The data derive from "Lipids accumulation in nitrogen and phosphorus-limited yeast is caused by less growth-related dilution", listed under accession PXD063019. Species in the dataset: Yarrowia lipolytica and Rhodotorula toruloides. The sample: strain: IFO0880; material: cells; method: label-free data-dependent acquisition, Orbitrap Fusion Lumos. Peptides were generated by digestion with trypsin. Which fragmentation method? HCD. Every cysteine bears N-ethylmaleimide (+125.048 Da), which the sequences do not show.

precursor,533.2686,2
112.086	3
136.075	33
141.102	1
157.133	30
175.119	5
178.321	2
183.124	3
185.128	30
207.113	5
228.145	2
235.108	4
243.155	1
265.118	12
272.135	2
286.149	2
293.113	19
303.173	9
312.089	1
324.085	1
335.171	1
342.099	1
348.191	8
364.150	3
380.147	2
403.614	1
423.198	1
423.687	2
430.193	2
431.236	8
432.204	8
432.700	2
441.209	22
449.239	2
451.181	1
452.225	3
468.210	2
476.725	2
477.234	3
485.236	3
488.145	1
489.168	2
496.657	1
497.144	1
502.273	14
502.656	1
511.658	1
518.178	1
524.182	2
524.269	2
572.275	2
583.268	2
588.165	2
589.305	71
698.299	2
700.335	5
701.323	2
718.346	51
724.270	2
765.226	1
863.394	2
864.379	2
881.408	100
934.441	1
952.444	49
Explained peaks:
ion	m/z
y7	881.41
y5	589.31
y6	718.35
y8	952.44
imm. Y	136.08
b2	185.13
a2	157.13
y7(2+)	441.21
internal YE	293.11
y4	502.27
internal YE-CO	265.12
y2	303.17
y3	431.24
b3	348.19
y7-H2O(2+)	432.20
y1	175.12
y6-H2O	700.34
internal AY-CO	207.11
internal AY	235.11
b4	477.23
imm. R-NH3	112.09
internal AYE	364.15
y8-NH3(2+)	468.21
internal YES	380.15
y5-NH3	572.28
y7-NH3	864.38
precursor-H2O(2+)	524.27
y8(2+)	476.73
y7-H2O	863.39
a4	449.24
y7-NH3(2+)	432.70
y2-NH3	286.15
y6-NH3	701.32
internal AYES	451.18
y8-H2O	934.44
Proposed peptide: IAYESAQQR [99%]
PTMs: none
Elemental formula: C45H72N14O16
Theoretical neutral mass: 1064.5251 Da
Precursor error: -2.3 ppm
Bond coverage: 8 of 8
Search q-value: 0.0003
Precursor neutral mass: 1064.523 Da
Residues the ladder does not order: none